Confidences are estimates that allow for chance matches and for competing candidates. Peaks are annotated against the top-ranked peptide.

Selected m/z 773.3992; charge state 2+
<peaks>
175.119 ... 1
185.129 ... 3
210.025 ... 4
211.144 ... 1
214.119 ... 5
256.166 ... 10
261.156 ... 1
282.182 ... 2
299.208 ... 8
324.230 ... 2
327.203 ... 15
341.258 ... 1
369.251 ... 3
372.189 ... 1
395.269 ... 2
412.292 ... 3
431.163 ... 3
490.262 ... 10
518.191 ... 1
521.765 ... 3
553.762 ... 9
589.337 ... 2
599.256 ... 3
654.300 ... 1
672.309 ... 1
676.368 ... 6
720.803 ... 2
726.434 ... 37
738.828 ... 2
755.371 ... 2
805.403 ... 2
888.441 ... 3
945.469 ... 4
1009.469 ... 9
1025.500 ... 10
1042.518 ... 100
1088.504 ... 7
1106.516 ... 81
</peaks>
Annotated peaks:
y2 +NK: 261.156
y4 +TQ: 490.262
y5 +V: 589.337
y6 +S: 676.368
y7 +E: 805.403
y9 +GM[Oxidation]: 1009.469
y10 +P: 1106.516
y10++: 553.762
b2 +IA: 185.129
b3 +A: 256.166
b4 +A: 327.203
y3-NH3: 372.189
y8-CH4SO: 888.441
y9-CH4SO: 945.469
y10-CH4SO: 1042.518
y10-H2O: 1088.504
y10-CH4SO++: 521.765
a4: 299.208
internal-LP: 211.144
internal-AAA: 214.119
internal-ALP: 282.182
internal-PGM[Oxidation]E: 431.163
internal-PGM[Oxidation]ES: 518.191
Peptide call: IAAALPGM[Oxidation]ESVTQNK
Posterior probability: 0.99
Modifications: oxidation on M8; Molecular formula: C65H112N18O23S; Source protein: Uncharacterized protein (CHLRE_01g047550v5, A8HN42); Location: 168-182; Neutral mass: 1544.784 Da; Order not shown by the fragments: I1-A2, G7-M8, T12-Q13, N14-K15

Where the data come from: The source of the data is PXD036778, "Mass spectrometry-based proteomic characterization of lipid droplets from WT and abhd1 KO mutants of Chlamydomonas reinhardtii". The sample was taken from Chlamydomonas reinhardtii. Sample conditions: material: isolated lipid droplets; treatment: nitrogen starvation; genotype: abhd1-1 knockout. The proteins were cleaved with trypsin. The data come from Q Exactive HF.